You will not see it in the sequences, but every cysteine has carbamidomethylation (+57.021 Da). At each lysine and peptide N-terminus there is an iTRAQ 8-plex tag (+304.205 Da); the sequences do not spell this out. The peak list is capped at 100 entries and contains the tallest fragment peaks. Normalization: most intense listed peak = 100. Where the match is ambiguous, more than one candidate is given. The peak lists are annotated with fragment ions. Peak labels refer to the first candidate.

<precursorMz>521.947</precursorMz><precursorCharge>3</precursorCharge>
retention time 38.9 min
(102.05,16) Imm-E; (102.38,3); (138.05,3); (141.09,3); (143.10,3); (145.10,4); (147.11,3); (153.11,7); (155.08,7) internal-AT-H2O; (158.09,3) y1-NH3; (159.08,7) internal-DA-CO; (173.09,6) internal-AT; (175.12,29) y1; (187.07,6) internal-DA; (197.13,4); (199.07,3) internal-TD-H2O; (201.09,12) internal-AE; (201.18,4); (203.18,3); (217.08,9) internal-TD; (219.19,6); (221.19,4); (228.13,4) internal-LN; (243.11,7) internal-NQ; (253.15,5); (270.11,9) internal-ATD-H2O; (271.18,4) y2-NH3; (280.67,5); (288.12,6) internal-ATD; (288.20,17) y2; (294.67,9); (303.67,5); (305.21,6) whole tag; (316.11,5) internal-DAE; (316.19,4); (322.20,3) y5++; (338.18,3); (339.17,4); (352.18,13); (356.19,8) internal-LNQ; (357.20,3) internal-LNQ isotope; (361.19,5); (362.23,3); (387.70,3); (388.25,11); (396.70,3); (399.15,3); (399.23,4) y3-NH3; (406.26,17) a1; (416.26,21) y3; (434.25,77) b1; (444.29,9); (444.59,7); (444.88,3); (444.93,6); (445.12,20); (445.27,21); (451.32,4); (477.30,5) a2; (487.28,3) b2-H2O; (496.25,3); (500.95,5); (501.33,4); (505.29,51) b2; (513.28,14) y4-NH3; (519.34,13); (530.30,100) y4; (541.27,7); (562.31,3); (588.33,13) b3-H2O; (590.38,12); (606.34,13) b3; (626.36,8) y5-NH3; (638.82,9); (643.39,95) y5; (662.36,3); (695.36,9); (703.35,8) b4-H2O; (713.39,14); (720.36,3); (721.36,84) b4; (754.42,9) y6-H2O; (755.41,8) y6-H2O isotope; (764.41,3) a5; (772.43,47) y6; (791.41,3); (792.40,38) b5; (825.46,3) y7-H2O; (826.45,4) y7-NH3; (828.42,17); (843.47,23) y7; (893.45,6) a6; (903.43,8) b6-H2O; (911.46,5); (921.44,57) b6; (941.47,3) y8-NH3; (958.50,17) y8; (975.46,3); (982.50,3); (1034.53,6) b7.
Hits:
1) EATDAELNQLR - high, 99%
Chemical formula: C58[13C]7H110N19[15N]O24
Bonds covered: 10 of 10
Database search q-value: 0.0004
Stretches of unproven order: none

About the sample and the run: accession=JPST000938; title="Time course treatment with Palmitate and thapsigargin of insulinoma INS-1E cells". Source organism: Rattus rattus. Experimental condition: material: INS-1E insulinoma cells; strain: INS-1E. Enzyme used for proteolysis: trypsin. MS2 spectra: HCD, acquired on LTQ Orbitrap Velos.